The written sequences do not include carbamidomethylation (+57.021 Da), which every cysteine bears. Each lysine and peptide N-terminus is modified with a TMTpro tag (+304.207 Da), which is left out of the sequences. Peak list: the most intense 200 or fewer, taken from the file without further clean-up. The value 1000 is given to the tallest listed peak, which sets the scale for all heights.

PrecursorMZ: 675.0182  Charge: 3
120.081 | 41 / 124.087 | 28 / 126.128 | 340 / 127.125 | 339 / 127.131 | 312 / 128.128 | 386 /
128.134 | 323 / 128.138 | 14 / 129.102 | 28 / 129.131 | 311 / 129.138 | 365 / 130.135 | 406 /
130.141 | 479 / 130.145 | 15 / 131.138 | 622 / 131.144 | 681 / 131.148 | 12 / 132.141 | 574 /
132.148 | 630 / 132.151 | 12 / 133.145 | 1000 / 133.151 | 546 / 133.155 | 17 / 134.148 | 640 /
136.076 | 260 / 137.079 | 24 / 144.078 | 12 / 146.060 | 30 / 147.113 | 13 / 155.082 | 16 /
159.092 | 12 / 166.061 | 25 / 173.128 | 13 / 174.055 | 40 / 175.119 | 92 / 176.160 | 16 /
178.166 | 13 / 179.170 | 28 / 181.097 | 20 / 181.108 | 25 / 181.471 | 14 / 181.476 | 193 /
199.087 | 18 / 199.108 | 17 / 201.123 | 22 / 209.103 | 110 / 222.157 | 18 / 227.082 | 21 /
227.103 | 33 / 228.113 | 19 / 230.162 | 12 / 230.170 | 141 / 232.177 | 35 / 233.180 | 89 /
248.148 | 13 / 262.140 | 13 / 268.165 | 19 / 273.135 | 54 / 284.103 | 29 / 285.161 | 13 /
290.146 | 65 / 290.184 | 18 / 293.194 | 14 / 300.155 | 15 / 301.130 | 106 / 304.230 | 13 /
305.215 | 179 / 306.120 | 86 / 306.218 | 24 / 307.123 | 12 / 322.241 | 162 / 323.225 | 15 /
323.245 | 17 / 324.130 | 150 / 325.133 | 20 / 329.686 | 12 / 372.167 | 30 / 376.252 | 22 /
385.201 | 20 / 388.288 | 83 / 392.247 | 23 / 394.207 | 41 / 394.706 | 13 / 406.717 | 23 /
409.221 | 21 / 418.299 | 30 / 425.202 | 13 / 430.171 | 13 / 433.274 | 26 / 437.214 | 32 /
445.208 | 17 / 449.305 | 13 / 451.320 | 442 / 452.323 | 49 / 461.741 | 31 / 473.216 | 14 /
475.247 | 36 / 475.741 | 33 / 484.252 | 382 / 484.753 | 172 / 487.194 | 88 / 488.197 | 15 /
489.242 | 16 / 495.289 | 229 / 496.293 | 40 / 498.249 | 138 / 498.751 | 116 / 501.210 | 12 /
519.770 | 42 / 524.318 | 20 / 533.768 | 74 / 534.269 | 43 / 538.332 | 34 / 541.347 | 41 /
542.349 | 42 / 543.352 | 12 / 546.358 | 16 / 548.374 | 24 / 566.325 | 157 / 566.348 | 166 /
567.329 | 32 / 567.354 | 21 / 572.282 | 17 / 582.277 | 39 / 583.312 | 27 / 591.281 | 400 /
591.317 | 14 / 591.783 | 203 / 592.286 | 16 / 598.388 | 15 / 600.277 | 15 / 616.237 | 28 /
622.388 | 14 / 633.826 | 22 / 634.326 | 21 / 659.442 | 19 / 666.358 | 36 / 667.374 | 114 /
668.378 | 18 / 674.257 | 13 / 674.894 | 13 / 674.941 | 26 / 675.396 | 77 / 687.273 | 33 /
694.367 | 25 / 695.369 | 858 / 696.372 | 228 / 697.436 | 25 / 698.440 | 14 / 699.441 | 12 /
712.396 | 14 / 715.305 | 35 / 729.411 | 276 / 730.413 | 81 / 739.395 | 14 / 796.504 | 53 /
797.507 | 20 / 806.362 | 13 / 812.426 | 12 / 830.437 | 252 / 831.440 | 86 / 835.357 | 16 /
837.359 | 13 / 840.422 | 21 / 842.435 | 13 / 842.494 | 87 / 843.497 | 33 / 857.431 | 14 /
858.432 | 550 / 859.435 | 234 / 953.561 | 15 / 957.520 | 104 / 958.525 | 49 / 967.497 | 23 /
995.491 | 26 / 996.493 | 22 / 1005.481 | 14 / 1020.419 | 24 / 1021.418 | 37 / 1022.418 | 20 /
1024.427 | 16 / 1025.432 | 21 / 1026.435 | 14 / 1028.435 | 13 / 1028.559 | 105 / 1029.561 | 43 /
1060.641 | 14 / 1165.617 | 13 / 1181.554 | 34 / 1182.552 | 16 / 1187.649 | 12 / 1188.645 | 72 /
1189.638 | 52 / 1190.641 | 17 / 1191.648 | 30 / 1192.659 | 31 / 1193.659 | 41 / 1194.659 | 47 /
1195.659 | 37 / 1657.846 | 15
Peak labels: y1 +K 451.320, y2 +D 566.348, y3 +Y 729.411, y4 +I 842.494, y5 +D 957.520, y6 +A 1028.559, y7 +H 1165.617, y7++ 583.312, b1 +W(+3.99) 495.289, b2 +A 566.325, b3 +E 695.369, b4 +Y 858.432, b5 +H 995.491, b5++ 498.249, b6++ +A 533.768, b7 +D 1181.554, b7++ 591.281, b4-H2O 840.422, b5-H2O++ 489.242, b7-H2O++ 582.277, a2 538.332, a3 667.374, a4 830.437, a5 967.497, HA-CO internal 181.108, HA internal 209.103, YH-CO internal 273.135, ADI internal 300.155, YH internal 301.130, HAD internal 324.130, YHA internal 372.167, EYH internal 430.171, HADI internal 437.214, YHAD internal 487.194, AEYH internal 501.210, Imm-Y 136.076, Imm-W 159.092, intact tag 305.215, reporter ion 126.128, reporter ion 127.125, reporter ion 127.131, reporter ion 128.128, reporter ion 128.134, reporter ion 128.138, reporter ion 129.131, reporter ion 129.138, reporter ion 130.135, reporter ion 130.141, reporter ion 130.145, reporter ion 131.138, reporter ion 131.144, reporter ion 131.148, reporter ion 132.141, reporter ion 132.148, reporter ion 132.151, reporter ion 133.145, reporter ion 133.151, reporter ion 133.155, reporter ion 134.148, Imm-Y iso1 137.079, intact tag iso1 306.218, HAD internal iso1 325.133, y1 iso1 452.323, YHAD internal iso1 488.197, b1 iso1 496.293, b5++ iso1 498.751, b6++ iso1 534.269, b2 iso1 567.329, y2 iso1 567.354, b7++ iso1 591.783, b7++ iso2 592.286, a3 iso1 668.378, b3 iso1 696.372, y3 iso1 730.413, a4 iso1 831.440, y4 iso1 843.497, b4 iso1 859.435, y5 iso1 958.525, b5 iso1 996.493, y6 iso1 1029.561, b7 iso1 1182.552
Shortlist:
#1 W(+3.99)AEYHADIYDK [0.90]
PTMs: oxidation to kynurenine on W1
Calculated monoisotopic mass: 2022.0344 Da
Matched intensity: 79%
Bond coverage: 10 of 10
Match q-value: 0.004
Neutral mass: 2022.033 Da

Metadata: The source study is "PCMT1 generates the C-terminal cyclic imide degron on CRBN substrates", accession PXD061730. Species listed for the study: Homo sapiens and Mus musculus. Conditions of this sample: run type: fraction series; material: hippocampus; tmt channels: wild type and Crbn knockout mice (4 each); fraction: 7. The enzyme used for digestion was trypsin. Recorded with HCD fragmentation (instrument: Orbitrap Eclipse).